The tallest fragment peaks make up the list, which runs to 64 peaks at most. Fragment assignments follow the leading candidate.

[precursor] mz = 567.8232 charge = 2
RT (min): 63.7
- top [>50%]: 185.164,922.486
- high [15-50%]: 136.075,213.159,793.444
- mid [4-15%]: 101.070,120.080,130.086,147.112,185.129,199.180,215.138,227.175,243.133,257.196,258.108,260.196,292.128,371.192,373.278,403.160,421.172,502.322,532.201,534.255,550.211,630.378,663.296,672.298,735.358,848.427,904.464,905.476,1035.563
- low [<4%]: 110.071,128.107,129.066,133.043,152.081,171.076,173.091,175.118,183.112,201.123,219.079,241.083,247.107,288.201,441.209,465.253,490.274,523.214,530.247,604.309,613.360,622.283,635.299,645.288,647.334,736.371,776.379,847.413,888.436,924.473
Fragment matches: Q immonium = 101.070, y1-NH3 = 130.086, Y immonium = 136.075, y1 = 147.112, a2 = 185.164, LL-CO internal = 199.180, b2 = 213.159, IE-CO internal = 215.138, LL internal = 227.175, IE internal = 243.133, QE internal = 258.108, y2 = 260.196, YQ internal = 292.128, QEL internal = 371.192, y3 = 373.278, EYQ-H2O internal = 403.160, EYQ internal = 421.172, y4 = 502.322, IEYQ internal = 534.255, EYQE internal = 550.211, y5-NH3 = 613.360, y5 = 630.378, y6 = 793.444, y7 = 922.486, y8 = 1035.563
Peptide: VIEYQELLK - almost certain
PTMs: none
Molecular formula: C53H87N11O16
Monoisotopic mass: 1133.6332 Da
Share of listed intensity explained: 73%
Bond coverage: 8 of 8
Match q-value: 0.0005
Organism: Drosophila melanogaster
Neutral mass: 1133.632 Da

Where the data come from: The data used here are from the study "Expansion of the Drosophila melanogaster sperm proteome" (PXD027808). The material is from Drosophila melanogaster. Digestion enzyme: trypsin. Spectra were acquired on Q Exactive.